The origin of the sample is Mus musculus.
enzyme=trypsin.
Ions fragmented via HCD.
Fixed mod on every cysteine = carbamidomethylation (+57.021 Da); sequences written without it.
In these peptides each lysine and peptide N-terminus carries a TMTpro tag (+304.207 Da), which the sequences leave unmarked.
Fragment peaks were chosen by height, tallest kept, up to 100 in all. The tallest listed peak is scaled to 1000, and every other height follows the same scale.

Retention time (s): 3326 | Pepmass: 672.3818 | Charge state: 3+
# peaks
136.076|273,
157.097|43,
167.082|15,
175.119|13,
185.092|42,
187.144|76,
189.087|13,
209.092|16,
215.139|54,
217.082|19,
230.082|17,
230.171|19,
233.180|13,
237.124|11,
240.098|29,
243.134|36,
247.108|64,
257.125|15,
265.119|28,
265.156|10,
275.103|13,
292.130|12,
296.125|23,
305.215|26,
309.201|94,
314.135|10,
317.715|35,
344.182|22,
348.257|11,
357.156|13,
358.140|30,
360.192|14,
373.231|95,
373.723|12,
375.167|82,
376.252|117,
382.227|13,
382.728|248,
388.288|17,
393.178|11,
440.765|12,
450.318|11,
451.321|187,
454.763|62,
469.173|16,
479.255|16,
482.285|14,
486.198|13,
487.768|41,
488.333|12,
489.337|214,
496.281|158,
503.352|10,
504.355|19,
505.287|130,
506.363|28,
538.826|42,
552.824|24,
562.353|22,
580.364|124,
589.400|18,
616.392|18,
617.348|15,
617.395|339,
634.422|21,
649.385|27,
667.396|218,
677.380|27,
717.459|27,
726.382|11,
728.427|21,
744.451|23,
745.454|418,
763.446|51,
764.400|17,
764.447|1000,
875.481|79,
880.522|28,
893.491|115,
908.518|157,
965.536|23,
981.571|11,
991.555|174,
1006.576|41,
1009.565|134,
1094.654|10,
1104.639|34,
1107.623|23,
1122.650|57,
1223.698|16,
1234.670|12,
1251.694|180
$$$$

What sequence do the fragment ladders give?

With m/z 672.3818 and charge 3+, the precursor has a neutral mass of 2014.124 Da.

y-ion series, C-terminus onward, starting at 19.018 (water plus a proton):
y1 451.321: +432.303 = K(+304.21)
y2 580.364: +129.043 = E
y3 667.396: +87.032 = S
y4 764.447: +97.051 = P
y5 893.491: +129.044 = E
y6 1006.576: +113.085 = L/I
y7 1107.623: +101.047 = T
Step from the last y ion to MH+: 907.51 = an unresolved gap

b ladder as read from the N-terminus, with a proton (1.007) as the base:
b1 376.252: +375.245 = A with the terminal +304.21
b2 489.337: +113.085 = L/I
b3 617.395: +128.058 = Q
b4 745.454: +128.059 = Q
b5 908.518: +163.064 = Y
b6 1009.565: +101.047 = T
b7 1122.650: +113.085 = L/I
b8 1251.694: +129.044 = E

ALQQYTLEPSEK matches; calculated mass 2014.123 Da. The mass differences alone cannot distinguish L from I.

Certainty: very high
Ion assignments: y1 (451.32), y2 (580.36), y3 (667.40), y4 (764.45), y4++ (382.73), y5 (893.49), y6 (1006.58), y7 (1107.62), b1 (376.25), b2 (489.34), b3 (617.40), b4 (745.45), b5 (908.52), b6 (1009.57), b7 (1122.65), b8 (1251.69), y2-H2O (562.35), y3-H2O (649.39), y4-H2O++ (373.72), y5-H2O (875.48), b4-NH3 (728.43), b6-H2O (991.56), b7-H2O (1104.64), b8-NH3 (1234.67), a1 (348.26), a3 (589.40), a4 (717.46), a5 (880.52), a6 (981.57), a7 (1094.65), a8 (1223.70), PS-CO internal (157.10), PS-H2O internal (167.08), PS internal (185.09), TL-CO internal (187.14), SE-CO internal (189.09), TL internal (215.14), SE internal (217.08), YT-CO internal (237.12), LE internal (243.13), YT-H2O internal (247.11), QQ internal (257.13), YT internal (265.12), QY internal (292.13), EPS-H2O internal (296.13), EPS internal (314.14), TLE internal (344.18), QYT-H2O internal (375.17), QYT internal (393.18), imm Y (136.08), cleaved tag (305.22)